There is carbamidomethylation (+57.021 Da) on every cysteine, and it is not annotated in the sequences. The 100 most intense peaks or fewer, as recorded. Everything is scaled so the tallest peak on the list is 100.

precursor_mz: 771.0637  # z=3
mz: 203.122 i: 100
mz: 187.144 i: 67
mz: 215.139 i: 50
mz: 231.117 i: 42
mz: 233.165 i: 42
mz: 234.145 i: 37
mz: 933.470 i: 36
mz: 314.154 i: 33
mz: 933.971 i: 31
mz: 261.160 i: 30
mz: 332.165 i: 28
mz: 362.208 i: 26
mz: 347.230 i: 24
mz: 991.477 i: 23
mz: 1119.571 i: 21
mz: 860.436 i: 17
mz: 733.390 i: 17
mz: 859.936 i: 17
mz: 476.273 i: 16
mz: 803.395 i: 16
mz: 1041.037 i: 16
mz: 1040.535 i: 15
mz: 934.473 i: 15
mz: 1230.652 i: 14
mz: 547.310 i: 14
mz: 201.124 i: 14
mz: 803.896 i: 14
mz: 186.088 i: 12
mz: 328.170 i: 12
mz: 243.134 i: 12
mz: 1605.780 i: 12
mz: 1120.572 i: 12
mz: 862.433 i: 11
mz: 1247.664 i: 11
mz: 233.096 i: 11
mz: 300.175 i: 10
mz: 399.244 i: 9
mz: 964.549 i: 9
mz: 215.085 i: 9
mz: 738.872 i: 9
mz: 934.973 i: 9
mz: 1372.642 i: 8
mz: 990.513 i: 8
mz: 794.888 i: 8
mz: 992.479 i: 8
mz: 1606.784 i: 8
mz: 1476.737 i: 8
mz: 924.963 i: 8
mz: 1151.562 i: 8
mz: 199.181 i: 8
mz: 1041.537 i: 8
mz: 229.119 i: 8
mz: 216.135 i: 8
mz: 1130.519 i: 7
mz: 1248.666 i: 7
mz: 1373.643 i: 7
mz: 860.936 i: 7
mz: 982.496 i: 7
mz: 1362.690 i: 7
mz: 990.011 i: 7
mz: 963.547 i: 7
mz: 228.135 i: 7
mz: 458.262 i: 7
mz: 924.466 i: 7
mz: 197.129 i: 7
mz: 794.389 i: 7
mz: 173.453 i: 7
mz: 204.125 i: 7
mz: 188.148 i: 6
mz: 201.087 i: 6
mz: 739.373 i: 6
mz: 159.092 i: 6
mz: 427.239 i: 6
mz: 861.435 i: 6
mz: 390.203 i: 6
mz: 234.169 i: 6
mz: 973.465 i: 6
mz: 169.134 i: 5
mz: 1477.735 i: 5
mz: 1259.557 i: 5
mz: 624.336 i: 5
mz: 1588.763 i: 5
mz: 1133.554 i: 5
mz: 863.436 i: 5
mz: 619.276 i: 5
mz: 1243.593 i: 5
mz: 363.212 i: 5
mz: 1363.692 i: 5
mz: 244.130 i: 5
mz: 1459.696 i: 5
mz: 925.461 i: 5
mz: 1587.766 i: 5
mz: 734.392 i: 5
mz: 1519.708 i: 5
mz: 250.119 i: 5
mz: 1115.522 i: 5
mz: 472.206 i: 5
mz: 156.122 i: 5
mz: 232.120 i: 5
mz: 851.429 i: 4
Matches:
1) VMTIFIENDKKEEWAELSK picked at isotope +1 | 90%
Matched intensity: 85%
Bond coverage: 16 of 18
Neutral mass: 2310.169 Da (M+1 peak)
Peak assignments:
immonium W: 159.092
TI-CO internal: 187.144
TI-CO internal 13C: 188.148
TI-H2O internal: 197.129
AE internal: 201.087
LS internal: 201.124
a2: 203.122
a2 13C: 204.125
MT-H2O internal: 215.085
TI internal: 215.139
y2-H2O: 216.135
b2: 231.117
b2 13C: 232.120
MT internal: 233.096
IF-CO internal: 233.165
y2: 234.145
IF-CO internal 13C: 234.169
IE internal: 243.134
DK internal: 244.130
IF internal: 261.160
b3-H2O: 314.154
b3: 332.165
y3: 347.230
TIF internal: 362.208
TIF internal 13C: 363.212
FIE internal: 390.203
b4-H2O: 427.239
y4-H2O: 458.262
IEND internal: 472.206
y4: 476.273
y5: 547.310
y10(2+): 624.336
y6: 733.390
y6 13C: 734.392
y12(2+): 738.872
y12(2+) 13C: 739.373
y13-H2O(2+): 794.389
y13-NH3(2+): 794.888
y13(2+): 803.395
y13(2+) 13C: 803.896
y14-NH3(2+): 851.429
y14(2+): 859.936
y14(2+) 13C: 860.436
y14(2+) 13C2: 860.936
y14(2+) 13C3: 861.435
y7: 862.433
y7 13C: 863.436
y15-H2O(2+): 924.466
y15-H2O(2+) 13C: 924.963
y15-H2O(2+) 13C2: 925.461
y15(2+): 933.470
y15(2+) 13C: 933.971
y15(2+) 13C2: 934.473
y15(2+) 13C3: 934.973
y8-H2O: 973.465
y16(2+): 990.011
y16(2+) 13C: 990.513
y8: 991.477
y8 13C: 992.479
y17(2+): 1040.535
y17(2+) 13C: 1041.037
y17(2+) 13C2: 1041.537
y9: 1119.571
y9 13C: 1120.572
y10: 1247.664
y10 13C: 1248.666
y11: 1362.690
y11 13C: 1363.692
y12: 1476.737
y12 13C: 1477.735
y13-H2O: 1587.766
y13-NH3: 1588.763
y13: 1605.780
y13 13C: 1606.784

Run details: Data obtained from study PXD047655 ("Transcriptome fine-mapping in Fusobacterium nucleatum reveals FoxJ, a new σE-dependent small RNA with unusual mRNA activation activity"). Source species: Fusobacterium nucleatum subsp. nucleatum ATCC 23726. Experimental condition: strain: ATCC 23726; material: cells; genome: NZ_CP028109.1. Proteins were cut into peptides with trypsin. The mass spectrometer used was Orbitrap Fusion, with HCD as the fragmentation method.